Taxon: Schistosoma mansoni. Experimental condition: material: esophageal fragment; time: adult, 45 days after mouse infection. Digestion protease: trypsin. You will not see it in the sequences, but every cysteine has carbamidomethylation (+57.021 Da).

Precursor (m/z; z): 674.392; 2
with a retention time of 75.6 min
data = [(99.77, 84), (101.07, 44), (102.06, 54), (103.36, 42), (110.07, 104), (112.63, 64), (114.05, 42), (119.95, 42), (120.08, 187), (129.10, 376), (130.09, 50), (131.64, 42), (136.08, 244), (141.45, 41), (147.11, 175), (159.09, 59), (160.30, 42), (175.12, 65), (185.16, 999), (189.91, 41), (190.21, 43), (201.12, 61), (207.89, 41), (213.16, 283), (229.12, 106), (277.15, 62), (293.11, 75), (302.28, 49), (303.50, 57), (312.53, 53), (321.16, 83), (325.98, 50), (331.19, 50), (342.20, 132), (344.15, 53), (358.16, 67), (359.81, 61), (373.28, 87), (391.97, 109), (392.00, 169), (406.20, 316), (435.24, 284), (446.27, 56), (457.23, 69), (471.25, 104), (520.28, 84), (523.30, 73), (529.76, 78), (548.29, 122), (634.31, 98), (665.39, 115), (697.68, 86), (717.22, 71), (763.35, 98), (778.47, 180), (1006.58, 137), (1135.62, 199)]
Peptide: IVEDILYEIIK
Est. probability: 0.99
Chemical formula: C64H106N12O19
Protein: Putative brefeldin A-inhibited guanine nucleotide-exchange protein (A0A3Q0KMF2)
Position in protein: 355-365
Order not shown by the fragments: I1-V2, Y7-E8
Peak identities: 185.16 (a2), 129.10 (y1-18), 406.20 (int(LYE)), 213.16 (b2), 136.08 (Y immonium), 1135.62 (y9), 778.47 (y6), 147.11 (y1), 1006.58 (y8), 342.20 (b3), 665.39 (y5), 229.12 (int(VE)), 471.25 (int(EDIL)), 373.28 (y3), 293.11 (int(YE)), 457.23 (b4), 358.16 (int(EDI)), 277.15 (int(LY)), 201.12 (int(VE-28)), 102.06 (E immonium), 344.15 (int(VED)), 130.09 (y1-17)